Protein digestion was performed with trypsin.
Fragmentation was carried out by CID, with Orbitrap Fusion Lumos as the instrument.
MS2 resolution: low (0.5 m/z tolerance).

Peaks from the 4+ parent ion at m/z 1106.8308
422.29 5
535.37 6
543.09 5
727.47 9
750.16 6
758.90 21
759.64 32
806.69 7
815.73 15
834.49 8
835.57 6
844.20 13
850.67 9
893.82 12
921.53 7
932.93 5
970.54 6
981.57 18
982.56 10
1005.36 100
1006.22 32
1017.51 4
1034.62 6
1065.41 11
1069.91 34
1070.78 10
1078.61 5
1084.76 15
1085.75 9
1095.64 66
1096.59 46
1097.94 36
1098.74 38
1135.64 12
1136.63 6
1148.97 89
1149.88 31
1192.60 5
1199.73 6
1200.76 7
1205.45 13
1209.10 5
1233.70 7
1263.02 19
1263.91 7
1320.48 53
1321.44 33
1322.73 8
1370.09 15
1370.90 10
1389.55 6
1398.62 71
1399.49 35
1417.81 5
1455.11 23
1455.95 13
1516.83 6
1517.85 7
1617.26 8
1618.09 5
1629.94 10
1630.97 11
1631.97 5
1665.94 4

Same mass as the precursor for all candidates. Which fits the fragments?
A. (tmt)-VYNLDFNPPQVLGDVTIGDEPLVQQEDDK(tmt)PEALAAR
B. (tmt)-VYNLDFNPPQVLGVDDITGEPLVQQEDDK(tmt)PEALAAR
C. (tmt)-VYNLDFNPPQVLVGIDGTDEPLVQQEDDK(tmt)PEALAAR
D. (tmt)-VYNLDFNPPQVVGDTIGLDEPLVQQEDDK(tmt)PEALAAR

(tmt)-VYNLDFNPPQVLGVDDITGEPLVQQEDDK(tmt)PEALAAR, candidate B.

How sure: almost certain
Labelled peaks:
543.09 y8^2
727.47 y7
758.90 b11^2
815.73 b12^2
834.49 b5
844.20 b13^2
850.67 y13^2
893.82 b14^2
970.54 y25^3
981.57 b6
982.56 b6 13C
1005.36 y16^2
1065.41 b17^2
1069.91 y17^2
1084.76 y8
1085.75 y8 13C
1095.64 b7
1096.59 b7 13C
1097.94 y18^2
1148.97 y19^2 or y30^3
1192.60 b8
1199.73 y9
1205.45 y20^2
1263.02 y21^2
1320.48 y22^2
1370.09 y23^2
1398.62 y24^2
1417.81 b10
1455.11 y25^2
1516.83 b11
1517.85 b11 13C
1617.26 y28^2
1629.94 b12
1630.97 b12 13C